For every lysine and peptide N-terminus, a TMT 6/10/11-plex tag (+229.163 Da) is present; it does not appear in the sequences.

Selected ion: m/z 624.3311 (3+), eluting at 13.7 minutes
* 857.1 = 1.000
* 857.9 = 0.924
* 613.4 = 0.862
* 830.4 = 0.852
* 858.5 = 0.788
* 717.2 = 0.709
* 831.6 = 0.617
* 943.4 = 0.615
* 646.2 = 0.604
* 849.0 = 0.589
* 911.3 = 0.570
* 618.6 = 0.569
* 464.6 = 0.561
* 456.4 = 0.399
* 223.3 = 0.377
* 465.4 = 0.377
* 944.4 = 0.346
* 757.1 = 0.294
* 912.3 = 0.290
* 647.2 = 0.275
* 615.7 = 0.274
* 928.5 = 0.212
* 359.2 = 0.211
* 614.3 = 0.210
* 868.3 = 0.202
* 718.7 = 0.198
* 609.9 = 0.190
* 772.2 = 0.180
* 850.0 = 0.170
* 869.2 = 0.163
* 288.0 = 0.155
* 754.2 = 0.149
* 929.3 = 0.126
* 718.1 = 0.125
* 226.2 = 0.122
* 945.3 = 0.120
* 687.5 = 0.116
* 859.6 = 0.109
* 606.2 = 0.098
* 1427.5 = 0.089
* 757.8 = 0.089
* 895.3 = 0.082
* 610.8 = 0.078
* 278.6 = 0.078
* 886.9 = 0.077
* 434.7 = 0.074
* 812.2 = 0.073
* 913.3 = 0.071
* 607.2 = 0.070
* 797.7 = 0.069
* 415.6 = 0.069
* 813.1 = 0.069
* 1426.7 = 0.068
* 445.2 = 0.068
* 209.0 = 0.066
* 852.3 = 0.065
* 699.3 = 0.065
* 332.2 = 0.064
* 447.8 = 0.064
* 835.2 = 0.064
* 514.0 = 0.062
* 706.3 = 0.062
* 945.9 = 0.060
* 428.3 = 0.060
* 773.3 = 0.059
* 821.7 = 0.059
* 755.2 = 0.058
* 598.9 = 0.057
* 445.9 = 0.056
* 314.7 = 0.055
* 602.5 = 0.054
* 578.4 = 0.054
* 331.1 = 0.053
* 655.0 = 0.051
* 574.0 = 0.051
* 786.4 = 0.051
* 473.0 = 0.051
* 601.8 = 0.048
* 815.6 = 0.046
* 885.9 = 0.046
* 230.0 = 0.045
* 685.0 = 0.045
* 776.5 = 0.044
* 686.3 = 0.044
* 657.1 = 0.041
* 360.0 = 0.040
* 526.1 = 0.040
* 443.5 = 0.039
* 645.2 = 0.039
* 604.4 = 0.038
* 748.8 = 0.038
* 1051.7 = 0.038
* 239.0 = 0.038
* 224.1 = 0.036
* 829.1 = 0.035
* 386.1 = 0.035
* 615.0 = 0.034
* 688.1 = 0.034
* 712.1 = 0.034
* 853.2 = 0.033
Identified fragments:
y10²⁺	613.4
b6	830.4
b5	717.2
b7	943.4
b4	646.2
b13²⁺	849.0
prec-H2O³⁺	618.6
y7²⁺	464.6
y3²⁺	223.3
b7 iso1	944.4
y13²⁺	757.1
b4 iso1	647.2
y7	928.5
b1	359.2
y4²⁺	288.0
b5 iso1	718.1
b11	1426.7
y3	445.2
b5-H2O	699.3
y12²⁺	706.3
b1 iso1	360.0
Best hit: ETGEALLPQEENRR, probability 0.99
Mods: only the fixed ones
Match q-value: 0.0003

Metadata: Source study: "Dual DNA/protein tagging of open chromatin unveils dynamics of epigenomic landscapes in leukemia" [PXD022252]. The sample analysed here came from Homo sapiens. Conditions of this sample: material: nuclear lysate; extract: streptavidin enrichment of biotin-tagged chromatin proteins. For digestion, trypsin was used. Instrument used: LTQ Orbitrap. Fragmentation used: CID. Fragment tolerance: 0.5 m/z.